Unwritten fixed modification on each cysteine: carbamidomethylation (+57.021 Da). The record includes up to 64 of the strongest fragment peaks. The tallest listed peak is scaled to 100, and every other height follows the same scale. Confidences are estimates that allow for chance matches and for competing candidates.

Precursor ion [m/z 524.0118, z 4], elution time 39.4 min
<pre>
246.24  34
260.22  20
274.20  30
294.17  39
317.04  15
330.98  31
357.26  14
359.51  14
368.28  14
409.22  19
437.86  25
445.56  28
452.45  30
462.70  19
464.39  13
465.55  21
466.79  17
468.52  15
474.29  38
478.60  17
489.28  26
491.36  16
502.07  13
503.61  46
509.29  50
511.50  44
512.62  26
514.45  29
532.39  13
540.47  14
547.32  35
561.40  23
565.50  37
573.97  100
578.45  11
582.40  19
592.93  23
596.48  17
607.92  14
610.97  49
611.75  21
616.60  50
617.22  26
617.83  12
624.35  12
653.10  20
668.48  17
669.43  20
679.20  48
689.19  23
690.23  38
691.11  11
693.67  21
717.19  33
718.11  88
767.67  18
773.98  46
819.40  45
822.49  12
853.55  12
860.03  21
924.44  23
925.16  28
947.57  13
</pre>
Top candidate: HRPGVLGGENEKEEGEEVK [confident]
Elemental formula: C87H141N27O33
Precursor mass error: -0.2 ppm
Explained intensity: 39%
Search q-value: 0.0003
Measured neutral mass: 2092.018 Da
Order taken from the database: H1-R2, P3-V5, G7-E9, G15-E16, V18-K19
Annotated peaks:
<pre>
246.24  34 <y2>
260.22  20 <?>
274.20  30 <b5^2>
294.17  39 <b2>
317.04  15 <?>
330.98  31 <b6^2>
357.26  14 <y3-18>
359.51  14 <b7^2 or y9^3>
368.28  14 <?>
409.22  19 <?>
437.86  25 <?>
445.56  28 <?>
452.45  30 <b9^2>
462.70  19 <?>
464.39  13 <?>
465.55  21 <?>
466.79  17 <?>
468.52  15 <?>
474.29  38 <y8^2>
478.60  17 <?>
489.28  26 <?>
491.36  16 <?>
502.07  13 <?>
503.61  46 <?>
509.29  50 <b10^2>
511.50  44 <?>
512.62  26 <?>
514.45  29 <?>
532.39  13 <?>
540.47  14 <?>
547.32  35 <b5>
561.40  23 <y5>
565.50  37 <?>
573.97  100 <b11^2>
578.45  11 <?>
582.40  19 <?>
592.93  23 <?>
596.48  17 <?>
607.92  14 <?>
610.97  49 <?>
611.75  21 <?>
616.60  50 <?>
617.22  26 <?>
617.83  12 <?>
624.35  12 <?>
653.10  20 <?>
668.48  17 <?>
669.43  20 <?>
679.20  48 <?>
689.19  23 <?>
690.23  38 <y6>
691.11  11 <y6 isotope>
693.67  21 <?>
717.19  33 <y13^2 or b7>
718.11  88 <?>
767.67  18 <?>
773.98  46 <y14^2>
819.40  45 <y7>
822.49  12 <?>
853.55  12 <?>
860.03  21 <b16^2>
924.44  23 <b17^2>
925.16  28 <?>
947.57  13 <y8>
</pre>

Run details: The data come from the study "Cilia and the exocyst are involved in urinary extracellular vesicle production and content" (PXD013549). Taxonomy: Canis lupus familiaris. Protease: trypsin. Mass spectrometer used: LTQ Orbitrap Elite. MS2 resolution: low (0.5 m/z tolerance).